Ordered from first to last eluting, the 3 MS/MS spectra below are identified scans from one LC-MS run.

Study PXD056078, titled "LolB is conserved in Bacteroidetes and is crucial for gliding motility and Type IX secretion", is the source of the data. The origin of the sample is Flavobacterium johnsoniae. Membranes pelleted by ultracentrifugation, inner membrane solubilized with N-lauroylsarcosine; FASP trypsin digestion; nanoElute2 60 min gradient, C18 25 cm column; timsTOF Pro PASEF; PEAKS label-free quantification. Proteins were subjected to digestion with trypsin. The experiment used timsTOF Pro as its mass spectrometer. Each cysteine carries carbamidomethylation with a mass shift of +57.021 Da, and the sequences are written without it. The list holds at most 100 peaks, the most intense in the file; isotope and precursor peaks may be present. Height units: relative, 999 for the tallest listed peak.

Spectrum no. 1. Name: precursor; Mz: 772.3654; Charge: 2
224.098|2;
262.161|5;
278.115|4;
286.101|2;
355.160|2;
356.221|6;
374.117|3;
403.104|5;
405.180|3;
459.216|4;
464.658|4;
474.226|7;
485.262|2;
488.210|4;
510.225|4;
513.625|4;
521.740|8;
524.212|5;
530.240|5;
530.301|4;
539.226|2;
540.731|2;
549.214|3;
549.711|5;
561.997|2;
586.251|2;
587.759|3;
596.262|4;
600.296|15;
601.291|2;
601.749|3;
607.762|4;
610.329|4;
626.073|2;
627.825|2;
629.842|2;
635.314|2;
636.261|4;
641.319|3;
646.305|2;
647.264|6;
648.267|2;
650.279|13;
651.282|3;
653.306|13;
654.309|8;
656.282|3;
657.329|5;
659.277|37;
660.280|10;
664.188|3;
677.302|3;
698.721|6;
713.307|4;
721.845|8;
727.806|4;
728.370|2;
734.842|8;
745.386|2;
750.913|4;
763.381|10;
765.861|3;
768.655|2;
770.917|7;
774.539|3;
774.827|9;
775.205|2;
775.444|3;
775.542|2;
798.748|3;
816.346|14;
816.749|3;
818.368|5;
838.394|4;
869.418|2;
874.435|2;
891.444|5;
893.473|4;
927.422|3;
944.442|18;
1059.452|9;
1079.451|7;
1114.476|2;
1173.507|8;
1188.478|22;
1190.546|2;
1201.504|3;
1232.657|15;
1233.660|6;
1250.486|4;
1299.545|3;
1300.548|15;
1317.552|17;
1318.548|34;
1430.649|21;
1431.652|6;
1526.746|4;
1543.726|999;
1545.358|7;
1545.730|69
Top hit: IIEEDKYNCFRG (highly likely)
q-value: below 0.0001
Ions assigned: 356.221 b3, 485.262 b4, 530.240 y8^2, 586.251 y9-NH3^2, 600.296 b5, 636.261 y5-NH3, 650.279 y10-H2O^2, 659.277 y10^2, 728.370 b6, 734.842 b11^2, 816.346 y6, 874.435 b7-NH3, 891.444 b7, 927.422 y7-NH3, 944.442 y7, 1059.452 y8, 1299.545 y10-H2O, 1300.548 y10-NH3, 1317.552 y10, 1430.649 y11, 1431.652 y11 iso1, 1543.726 parent

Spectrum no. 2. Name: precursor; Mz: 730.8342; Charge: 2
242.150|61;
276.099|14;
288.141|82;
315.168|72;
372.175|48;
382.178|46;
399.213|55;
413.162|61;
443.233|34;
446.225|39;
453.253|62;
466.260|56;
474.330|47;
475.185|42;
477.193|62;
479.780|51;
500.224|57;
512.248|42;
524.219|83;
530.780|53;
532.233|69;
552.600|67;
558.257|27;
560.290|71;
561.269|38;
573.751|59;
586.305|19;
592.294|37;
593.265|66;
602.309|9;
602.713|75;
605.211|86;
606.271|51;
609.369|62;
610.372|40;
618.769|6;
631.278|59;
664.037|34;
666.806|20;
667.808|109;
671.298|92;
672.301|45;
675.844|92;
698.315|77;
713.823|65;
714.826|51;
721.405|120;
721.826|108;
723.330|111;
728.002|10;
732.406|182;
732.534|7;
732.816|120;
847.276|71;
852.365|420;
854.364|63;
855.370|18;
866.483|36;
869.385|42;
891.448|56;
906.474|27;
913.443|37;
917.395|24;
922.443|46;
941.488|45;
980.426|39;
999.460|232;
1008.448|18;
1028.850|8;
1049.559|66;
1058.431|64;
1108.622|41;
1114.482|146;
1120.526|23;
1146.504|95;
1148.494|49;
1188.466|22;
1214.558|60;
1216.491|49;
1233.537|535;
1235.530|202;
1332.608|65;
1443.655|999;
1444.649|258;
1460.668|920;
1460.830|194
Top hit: QVSFFMEECKR (almost certain)
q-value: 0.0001
Ions assigned: 315.168 b3, 382.178 SFF internal, 446.225 y3-NH3, 500.224 y7^2, 573.751 y8^2, 592.294 y4, 666.806 y10^2, 721.826 parent-H2O^2, 852.365 y6, 869.385 b7, 980.426 b8-H2O, 1146.504 y8, 1216.491 y9-NH3, 1233.537 y9, 1332.608 y10, 1460.668 parent

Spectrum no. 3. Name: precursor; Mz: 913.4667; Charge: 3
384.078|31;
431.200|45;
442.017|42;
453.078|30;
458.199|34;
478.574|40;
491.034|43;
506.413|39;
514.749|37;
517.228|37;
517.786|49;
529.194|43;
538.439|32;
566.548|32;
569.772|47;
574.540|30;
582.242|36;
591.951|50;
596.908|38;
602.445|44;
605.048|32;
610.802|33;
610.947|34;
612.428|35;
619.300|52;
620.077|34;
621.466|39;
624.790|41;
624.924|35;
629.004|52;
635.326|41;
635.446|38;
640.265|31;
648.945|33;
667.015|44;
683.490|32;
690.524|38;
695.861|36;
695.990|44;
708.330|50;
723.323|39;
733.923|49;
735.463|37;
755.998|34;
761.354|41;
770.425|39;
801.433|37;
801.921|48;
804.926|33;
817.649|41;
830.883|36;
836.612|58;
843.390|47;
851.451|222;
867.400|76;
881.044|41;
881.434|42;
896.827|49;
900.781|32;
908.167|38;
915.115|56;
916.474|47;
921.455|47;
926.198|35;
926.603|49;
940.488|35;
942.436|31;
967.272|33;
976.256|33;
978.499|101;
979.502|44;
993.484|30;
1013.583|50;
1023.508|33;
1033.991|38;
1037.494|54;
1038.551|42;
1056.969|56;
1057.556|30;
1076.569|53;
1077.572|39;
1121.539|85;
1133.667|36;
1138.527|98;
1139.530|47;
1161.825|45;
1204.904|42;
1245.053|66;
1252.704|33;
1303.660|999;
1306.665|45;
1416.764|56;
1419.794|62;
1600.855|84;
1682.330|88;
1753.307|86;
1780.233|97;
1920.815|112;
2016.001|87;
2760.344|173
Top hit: YITDM[+15.9949]GGIAVTPSIPEVQQEFASLR (highly likely)
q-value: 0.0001
Ions assigned: 640.265 b5, 851.451 y15^2, 867.400 b8, 978.499 y8, 979.502 y8 iso1, 1037.494 b10, 1138.527 b11, 1139.530 b11 iso1, 1303.660 y11, 1416.764 y12, 1600.855 y14